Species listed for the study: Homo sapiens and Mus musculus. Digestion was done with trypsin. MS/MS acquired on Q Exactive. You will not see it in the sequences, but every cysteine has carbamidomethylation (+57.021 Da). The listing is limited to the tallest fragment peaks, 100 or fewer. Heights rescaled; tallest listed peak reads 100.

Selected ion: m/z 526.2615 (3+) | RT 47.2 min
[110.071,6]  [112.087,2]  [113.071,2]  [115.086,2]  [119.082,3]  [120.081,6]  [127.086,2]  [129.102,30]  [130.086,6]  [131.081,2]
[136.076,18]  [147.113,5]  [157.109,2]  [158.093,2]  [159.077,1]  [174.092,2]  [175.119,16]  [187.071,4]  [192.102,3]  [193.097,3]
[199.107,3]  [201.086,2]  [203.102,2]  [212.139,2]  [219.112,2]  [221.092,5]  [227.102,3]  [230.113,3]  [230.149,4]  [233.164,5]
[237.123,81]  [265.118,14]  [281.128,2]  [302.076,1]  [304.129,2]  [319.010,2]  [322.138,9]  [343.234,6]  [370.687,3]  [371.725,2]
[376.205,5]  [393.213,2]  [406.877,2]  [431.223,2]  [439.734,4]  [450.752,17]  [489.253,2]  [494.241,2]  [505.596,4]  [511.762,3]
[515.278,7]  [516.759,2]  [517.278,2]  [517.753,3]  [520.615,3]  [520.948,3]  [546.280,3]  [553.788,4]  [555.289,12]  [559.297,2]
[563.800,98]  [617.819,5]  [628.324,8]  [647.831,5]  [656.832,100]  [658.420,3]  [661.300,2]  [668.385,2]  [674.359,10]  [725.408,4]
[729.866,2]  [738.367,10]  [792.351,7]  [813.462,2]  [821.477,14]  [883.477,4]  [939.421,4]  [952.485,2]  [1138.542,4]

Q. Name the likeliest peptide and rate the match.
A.
* TYGEPESAGPSRAVR (99%)

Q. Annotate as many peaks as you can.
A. 656.83 -> y13(2+); 563.80 -> y11(2+); 237.12 -> a2; 136.08 -> Imm-Y; 450.75 -> y9(2+); 175.12 -> y1; 265.12 -> b2; 555.29 -> y11-NH3(2+); 738.37 -> y14(2+); 322.14 -> b3; 628.32 -> y12(2+); 515.28 -> y10(2+); 647.83 -> y13-H2O(2+); 221.09 -> internal YG; 883.48 -> y9-NH3; 725.41 -> y7-NH3; 187.07 -> internal GE; 227.10 -> internal EP; 193.10 -> internal YG-CO; 199.11 -> internal EP-CO; 158.09 -> y1-NH3; 668.39 -> y6-NH3; 813.46 -> y8; 112.09 -> Imm-R-NH3; 371.73 -> y7(2+); 157.11 -> y1-H2O; 304.13 -> b3-H2O; 131.08 -> internal SA-CO; 159.08 -> internal SA

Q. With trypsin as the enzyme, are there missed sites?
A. 1 in total, after R12.

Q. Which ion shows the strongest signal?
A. The annotation at m/z 656.832 is y13(2+), which stands for the last 13 residues (GEPESAGPSRAVR), charge 2+.